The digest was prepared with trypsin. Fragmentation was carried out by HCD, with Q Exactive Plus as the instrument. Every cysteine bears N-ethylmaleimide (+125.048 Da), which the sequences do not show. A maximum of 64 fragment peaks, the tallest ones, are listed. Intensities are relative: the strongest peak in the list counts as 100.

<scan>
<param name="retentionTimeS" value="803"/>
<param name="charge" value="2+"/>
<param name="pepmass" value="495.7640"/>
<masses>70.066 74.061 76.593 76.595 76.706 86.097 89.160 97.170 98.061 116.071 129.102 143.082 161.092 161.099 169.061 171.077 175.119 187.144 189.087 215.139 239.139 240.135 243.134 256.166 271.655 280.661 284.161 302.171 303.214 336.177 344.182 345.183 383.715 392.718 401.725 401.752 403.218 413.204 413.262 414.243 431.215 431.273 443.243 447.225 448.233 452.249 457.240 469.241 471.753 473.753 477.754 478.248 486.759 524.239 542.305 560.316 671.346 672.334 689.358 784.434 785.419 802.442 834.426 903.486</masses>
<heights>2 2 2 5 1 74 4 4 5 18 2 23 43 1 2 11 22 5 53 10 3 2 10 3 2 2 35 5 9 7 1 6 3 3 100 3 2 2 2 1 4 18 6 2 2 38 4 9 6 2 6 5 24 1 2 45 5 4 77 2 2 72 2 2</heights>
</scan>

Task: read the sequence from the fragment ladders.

Converting the precursor at m/z 495.7640 (2+) to neutral mass gives 989.513 Da.

y series, C-terminal end first, starting from the mass of water plus a proton (19.018):
y1 175.119: +156.101 = R
y2 303.214: +128.095 = K
y3 431.273: +128.059 = Q
y4 560.316: +129.043 = E
y5 689.358: +129.042 = E
y6 802.442: +113.084 = L/I
y7 903.486: +101.044 = T
From: last y ion; to: whole peptide (MH+); difference: 87.03 = S

b ions, from the N-terminus, starting at a proton (1.007):
b2 189.087: +188.080 = a gap that could be G + M, or S + T
b3 302.171: +113.084 = L/I
b4 431.215: +129.044 = E

We match the spectrum to STLEEQKR, calculated mass 989.514 Da. Caveat: nothing in these steps tells L from I.

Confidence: 0.99
Fragment ions: 74.06 (imm T), 86.10 (imm L/I), 161.09 (a2), 171.08 (b2-H2O), 175.12 (y1), 187.14 (int(TL-CO)), 189.09 (b2), 215.14 (int(TL)), 243.13 (int(LE)), 271.66 (y4-H2O^2+), 280.66 (y4^2+), 284.16 (b3-H2O), 302.17 (b3), 303.21 (y2), 336.18 (y5-H2O^2+), 344.18 (int(TLE)), 345.18 (y5^2+), 392.72 (y6-H2O^2+), 401.73 (y6^2+), 403.22 (a4), 413.20 (b4-H2O), 413.26 (y3-H2O), 414.24 (y3-NH3), 431.22 (b4), 431.27 (y3), 443.24 (y7-H2O^2+), 452.25 (y7^2+), 486.76 (precursor-H2O^2+), 542.31 (y4-H2O), 560.32 (y4), 671.35 (y5-H2O), 672.33 (y5-NH3), 689.36 (y5), 784.43 (y6-H2O), 785.42 (y6-NH3), 802.44 (y6), 903.49 (y7)